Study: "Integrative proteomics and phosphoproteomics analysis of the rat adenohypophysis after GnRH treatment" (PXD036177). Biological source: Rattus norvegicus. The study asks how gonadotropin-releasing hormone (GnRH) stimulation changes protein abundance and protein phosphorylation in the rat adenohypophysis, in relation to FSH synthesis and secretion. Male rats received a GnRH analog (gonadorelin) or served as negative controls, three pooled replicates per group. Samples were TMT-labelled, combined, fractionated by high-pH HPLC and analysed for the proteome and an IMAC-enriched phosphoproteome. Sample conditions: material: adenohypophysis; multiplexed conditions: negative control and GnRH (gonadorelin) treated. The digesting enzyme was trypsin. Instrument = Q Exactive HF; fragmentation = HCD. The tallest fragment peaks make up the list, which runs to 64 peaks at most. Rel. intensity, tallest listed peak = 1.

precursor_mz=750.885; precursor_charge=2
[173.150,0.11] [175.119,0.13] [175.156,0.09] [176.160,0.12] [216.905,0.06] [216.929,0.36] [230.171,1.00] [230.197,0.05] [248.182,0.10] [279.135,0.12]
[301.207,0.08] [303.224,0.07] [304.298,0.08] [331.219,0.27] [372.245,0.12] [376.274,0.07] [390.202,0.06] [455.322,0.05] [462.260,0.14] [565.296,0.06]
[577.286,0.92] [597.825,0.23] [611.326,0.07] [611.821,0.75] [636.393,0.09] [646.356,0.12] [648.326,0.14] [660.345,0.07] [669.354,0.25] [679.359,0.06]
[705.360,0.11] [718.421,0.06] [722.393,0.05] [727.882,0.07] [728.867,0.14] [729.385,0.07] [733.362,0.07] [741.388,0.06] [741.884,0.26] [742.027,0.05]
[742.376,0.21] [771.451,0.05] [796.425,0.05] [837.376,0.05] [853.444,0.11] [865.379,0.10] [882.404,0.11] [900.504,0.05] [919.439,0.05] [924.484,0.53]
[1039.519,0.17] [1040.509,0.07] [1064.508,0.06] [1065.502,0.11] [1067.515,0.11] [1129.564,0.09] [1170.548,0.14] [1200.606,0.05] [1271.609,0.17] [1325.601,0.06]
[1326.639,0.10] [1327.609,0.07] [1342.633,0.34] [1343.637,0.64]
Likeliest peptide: [+229.1629]-TMDAGC[+57.0215]K[+229.1629]PY [99%]
PTMs: a TMT 6/10/11-plex tag on the N-terminus, carbamidomethylation on C6 and a TMT 6/10/11-plex tag on K7 | Elemental formula: C59[13C]8H107N13[15N]2O19S2 | Calculated monoisotopic mass: 1499.7518 Da | Share of listed intensity explained: 52% | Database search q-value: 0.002 | Source protein: mitogen-activated protein kinase kinase (Map2k3, F7EXM7) | Protein positions: 309-317 | Species: Rattus norvegicus | Observed mass: 1499.755 Da | Peptide ends: one end was not made by the enzyme
Matched peaks: 230.171 is tag ion; 279.135 is y2; 303.224 is a1; 331.219 is b1; 390.202 is y4-NH3^2; 455.322 is K[+229.1629]P internal; 462.260 is b2; 577.286 is b3; 611.821 is b7^2; 636.393 is y3; 646.356 is AGC[+57.0215]K[+229.1629] internal; 648.326 is b4; 660.345 is b8^2; 741.884 is p-H2O^2; 742.376 is p-NH3^2; 796.425 is y4; 853.444 is y5; 865.379 is b6; 924.484 is y6; 1039.519 is y7; 1170.548 is y8